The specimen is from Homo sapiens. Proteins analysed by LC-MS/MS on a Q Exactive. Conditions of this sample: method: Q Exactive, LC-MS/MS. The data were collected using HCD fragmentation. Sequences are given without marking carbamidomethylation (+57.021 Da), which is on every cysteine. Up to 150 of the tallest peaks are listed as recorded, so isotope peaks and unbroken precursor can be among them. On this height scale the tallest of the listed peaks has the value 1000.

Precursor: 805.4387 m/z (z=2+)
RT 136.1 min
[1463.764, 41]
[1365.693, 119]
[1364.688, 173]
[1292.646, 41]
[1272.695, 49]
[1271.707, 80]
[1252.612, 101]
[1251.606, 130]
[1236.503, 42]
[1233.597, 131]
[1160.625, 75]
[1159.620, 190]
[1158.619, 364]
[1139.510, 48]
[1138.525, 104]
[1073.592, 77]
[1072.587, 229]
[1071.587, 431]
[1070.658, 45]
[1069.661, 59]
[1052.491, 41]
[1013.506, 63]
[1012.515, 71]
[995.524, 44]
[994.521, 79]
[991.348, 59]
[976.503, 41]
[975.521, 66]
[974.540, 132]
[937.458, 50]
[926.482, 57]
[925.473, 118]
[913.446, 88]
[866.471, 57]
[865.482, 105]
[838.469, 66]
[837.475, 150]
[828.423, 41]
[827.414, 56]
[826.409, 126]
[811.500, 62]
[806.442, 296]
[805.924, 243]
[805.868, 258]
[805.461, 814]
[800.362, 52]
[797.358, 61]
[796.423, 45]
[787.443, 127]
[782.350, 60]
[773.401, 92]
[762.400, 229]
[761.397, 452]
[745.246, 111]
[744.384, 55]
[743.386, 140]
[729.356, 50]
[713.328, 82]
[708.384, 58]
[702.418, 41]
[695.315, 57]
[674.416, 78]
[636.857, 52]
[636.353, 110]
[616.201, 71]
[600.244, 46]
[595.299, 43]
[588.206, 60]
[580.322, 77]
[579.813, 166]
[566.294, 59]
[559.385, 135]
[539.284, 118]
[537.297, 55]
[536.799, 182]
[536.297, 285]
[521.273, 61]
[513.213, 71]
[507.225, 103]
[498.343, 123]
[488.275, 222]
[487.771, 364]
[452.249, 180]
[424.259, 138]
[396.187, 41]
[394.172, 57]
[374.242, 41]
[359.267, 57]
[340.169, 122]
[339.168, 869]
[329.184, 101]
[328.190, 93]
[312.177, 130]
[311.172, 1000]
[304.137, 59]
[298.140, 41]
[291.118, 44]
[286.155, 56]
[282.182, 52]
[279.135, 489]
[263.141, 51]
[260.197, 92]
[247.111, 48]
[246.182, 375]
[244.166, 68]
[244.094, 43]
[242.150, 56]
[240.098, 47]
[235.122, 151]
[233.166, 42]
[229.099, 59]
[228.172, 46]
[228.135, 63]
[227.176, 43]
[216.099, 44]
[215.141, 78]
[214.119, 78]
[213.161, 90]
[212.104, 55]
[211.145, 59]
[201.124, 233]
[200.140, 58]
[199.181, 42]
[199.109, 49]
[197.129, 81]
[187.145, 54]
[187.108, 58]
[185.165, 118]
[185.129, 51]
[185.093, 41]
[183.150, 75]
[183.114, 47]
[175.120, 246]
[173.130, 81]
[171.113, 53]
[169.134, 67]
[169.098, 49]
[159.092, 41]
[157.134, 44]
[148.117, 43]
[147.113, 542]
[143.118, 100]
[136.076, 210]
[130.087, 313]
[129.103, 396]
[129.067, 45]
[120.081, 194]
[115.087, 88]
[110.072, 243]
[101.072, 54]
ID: (pyro)-QGAVISPHYDSLLVK
Estimated probability: 0.99
Other contenders: n/a
Modified residues: cyclisation to pyroglutamate on the N-terminus
Molecular formula: C74H116N18O22
Monoisotopic mass: 1608.8512 Da
Mass error: +7.3 ppm
Matched intensity: 56%
Bonds covered: 12 of 14
Taxon: Homo sapiens
Assigned peaks: 147.113 is y1 | 246.182 is y2 | 359.267 is y3 | 559.385 is y5 | 674.416 is y6 | 837.475 is y7 | 974.540 is y8 | 487.771 is y8^2 | 1071.587 is y9 | 536.297 is y9^2 | 1158.619 is y10 | 579.813 is y10^2 | 1271.707 is y11 | 636.353 is y11^2 | 240.098 is b3 | 339.168 is b4 | 452.249 is b5 | 539.284 is b6 | 773.401 is b8 | 1138.525 is b11 | 1251.606 is b12 | 1364.688 is b13 | 1463.764 is b14 | 129.103 is y1-H2O | 130.087 is y1-NH3 | 228.172 is y2-H2O | 521.273 is b6-H2O | 1233.597 is b12-H2O | 212.104 is a3 | 311.172 is a4 | 424.259 is a5 | 129.067 is internal-GA | 143.118 is internal-AV-CO | 171.113 is internal-AV | 173.130 is internal-IS-CO | 183.114 is internal-IS-H2O | 185.093 is internal-SP | 185.165 is internal-VI-CO | 199.181 is internal-LL-CO | 201.124 is internal-IS | 213.161 is internal-VI | 227.176 is internal-LL | 228.135 is internal-GAV | 235.122 is internal-PH | 513.213 is internal-PHYD | 600.244 is internal-PHYDS | 713.328 is internal-PHYDSL | 101.072 is immonium Q | 110.072 is immonium H | 136.076 is immonium Y | 148.117 is y1 13C | 312.177 is a4 13C | 340.169 is b4 13C | 488.275 is y8^2 13C | 536.799 is y9^2 13C | 537.297 is y9^2 13C2 | 636.857 is y11^2 13C | 1072.587 is y9 13C | 1073.592 is y9 13C2 | 1159.620 is y10 13C | 1160.625 is y10 13C2 | 1252.612 is b12 13C | 1365.693 is b13 13C